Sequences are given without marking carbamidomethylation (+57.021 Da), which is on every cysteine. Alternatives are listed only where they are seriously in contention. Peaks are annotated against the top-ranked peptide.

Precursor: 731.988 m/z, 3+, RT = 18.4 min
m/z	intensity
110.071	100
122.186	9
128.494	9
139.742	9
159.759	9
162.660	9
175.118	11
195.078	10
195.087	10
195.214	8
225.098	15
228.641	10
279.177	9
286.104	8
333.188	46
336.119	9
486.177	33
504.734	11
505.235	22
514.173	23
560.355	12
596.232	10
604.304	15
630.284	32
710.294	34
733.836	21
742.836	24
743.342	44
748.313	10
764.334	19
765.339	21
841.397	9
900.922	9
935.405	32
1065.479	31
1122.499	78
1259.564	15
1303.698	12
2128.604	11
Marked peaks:
m/z 110.071: imm(H)
m/z 175.118: y1+
m/z 195.087: int(HG)
m/z 333.188: y3+
m/z 486.177: a4+
m/z 504.734: y9++
m/z 505.235: y5+
m/z 514.173: b4+
m/z 604.304: y6+
m/z 630.284: y12++
m/z 710.294: b6+
m/z 733.836: y14-H2O++
m/z 742.836: y14++
m/z 764.334: y7+
m/z 900.922: y17-NH3++
m/z 935.405: b8+
m/z 1065.479: y10+
m/z 1122.499: y11+
m/z 1259.564: y12+
Shortlist: {"TCDHPVPQHGGPFCVGDGTR": 0.99}
PTMs: only the fixed ones
Calculated mass: 2192.9480 Da
Cleavages seen: 11 of 19
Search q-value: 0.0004

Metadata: The protease here was trypsin. What were the spectra measured on? Q Exactive.